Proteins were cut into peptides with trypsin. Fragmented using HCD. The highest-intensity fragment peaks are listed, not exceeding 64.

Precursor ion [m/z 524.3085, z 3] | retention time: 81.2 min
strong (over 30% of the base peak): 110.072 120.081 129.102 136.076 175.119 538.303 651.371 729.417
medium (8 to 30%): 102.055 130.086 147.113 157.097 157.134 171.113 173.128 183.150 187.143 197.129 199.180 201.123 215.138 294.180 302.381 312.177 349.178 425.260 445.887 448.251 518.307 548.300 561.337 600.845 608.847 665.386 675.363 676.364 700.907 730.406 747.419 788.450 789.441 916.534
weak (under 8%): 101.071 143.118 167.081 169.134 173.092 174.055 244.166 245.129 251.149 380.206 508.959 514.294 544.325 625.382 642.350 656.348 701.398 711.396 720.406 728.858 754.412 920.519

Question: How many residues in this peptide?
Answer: 14 residues long.

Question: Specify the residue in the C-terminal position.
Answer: Lysine, written K.

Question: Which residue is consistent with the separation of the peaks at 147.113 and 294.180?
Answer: Spacing 147.067 -> phenylalanine (F), residue mass 147.068.

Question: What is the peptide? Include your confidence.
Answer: LGVTGNIKIHPFFK
Conf.: secure

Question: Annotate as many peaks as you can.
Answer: 110.07 [immonium H], 120.08 [immonium F], 129.10 [y1-18], 130.09 [y1-17], 143.12 [a2], 147.11 [y1], 171.11 [b2], 294.18 [y2], 518.31 [precursor-18(3+)], 538.30 [y4], 600.85 [y10(2+)], 651.37 [y11(2+)], 675.36 [y5], 700.91 [y12(2+)], 720.41 [y13-18(2+)], 729.42 [y13(2+)], 788.45 [y6], 916.53 [y7]

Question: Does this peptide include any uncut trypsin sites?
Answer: The missed-cleavage count is 1, with no cut after K8.

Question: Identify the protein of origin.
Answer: Protein kinase C delta type (PRKCD, Q05655), residues 591 to 604.